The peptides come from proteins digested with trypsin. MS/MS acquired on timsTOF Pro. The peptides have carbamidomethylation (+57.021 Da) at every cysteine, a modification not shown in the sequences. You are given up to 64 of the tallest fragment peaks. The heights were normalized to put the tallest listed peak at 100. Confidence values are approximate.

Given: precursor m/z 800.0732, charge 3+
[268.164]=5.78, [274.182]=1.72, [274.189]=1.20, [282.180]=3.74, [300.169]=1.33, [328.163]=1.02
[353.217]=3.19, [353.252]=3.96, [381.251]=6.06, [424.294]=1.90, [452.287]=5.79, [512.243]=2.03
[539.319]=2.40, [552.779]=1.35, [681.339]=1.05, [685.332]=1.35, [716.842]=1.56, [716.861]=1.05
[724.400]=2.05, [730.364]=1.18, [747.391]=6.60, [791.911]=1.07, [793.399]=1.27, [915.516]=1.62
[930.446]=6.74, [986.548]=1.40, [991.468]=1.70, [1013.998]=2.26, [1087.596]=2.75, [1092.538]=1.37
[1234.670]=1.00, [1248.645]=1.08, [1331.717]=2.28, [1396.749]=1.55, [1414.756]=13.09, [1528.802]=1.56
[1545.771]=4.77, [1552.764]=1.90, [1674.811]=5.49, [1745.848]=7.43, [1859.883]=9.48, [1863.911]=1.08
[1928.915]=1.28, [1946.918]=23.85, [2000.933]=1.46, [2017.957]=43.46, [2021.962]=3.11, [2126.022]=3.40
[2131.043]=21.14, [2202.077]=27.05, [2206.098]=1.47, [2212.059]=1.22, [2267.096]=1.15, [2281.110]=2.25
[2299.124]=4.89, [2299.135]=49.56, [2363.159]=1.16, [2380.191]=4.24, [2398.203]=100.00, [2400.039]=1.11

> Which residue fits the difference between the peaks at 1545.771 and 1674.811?
The step is 129.040; glutamate (E) has residue mass 129.043 and matches it.

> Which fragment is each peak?
268.164 b3+ | 274.189 y2+ | 282.180 internal PAI | 300.169 y5-NH3++ | 353.217 internal PAIA | 353.252 a4+ | 381.251 b4+ | 424.294 a5+ | 452.287 b5+ | 539.319 b6+ | 552.779 y9++ | 681.339 y11++ | 716.842 y12++ | 724.400 b8+ | 730.364 y6-NH3+ | 747.391 y6+ | 930.446 y16++ | 991.468 y8+ | 1092.538 y20-H2O++ | 1545.771 y13+ | 1674.811 y14+ | 1745.848 y15+ | 1859.883 y16+ | 1928.915 y17-H2O+ | 1946.918 y17+ | 2000.933 y18-NH3+ | 2017.957 y18+ | 2131.043 y19+ | 2202.077 y20+ | 2206.098 b21-H2O+ | 2281.110 y21-H2O+ | 2299.135 y21+ | 2398.203 p+

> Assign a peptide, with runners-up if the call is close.
VPAIASNAELAQELEDMRGEVR - 0.99

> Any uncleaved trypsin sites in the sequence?
The peptide has 1, after R18.

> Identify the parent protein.
histidine kinase (CCNA_01846, A0A0H3C988), residues 257 to 278.

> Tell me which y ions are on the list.
y2, y6, y8, y9, y11, y12, y13, y14, y15, y16, y17, y18, y19, y20 and y21.

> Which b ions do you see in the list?
b3, b4, b5, b6 and b8.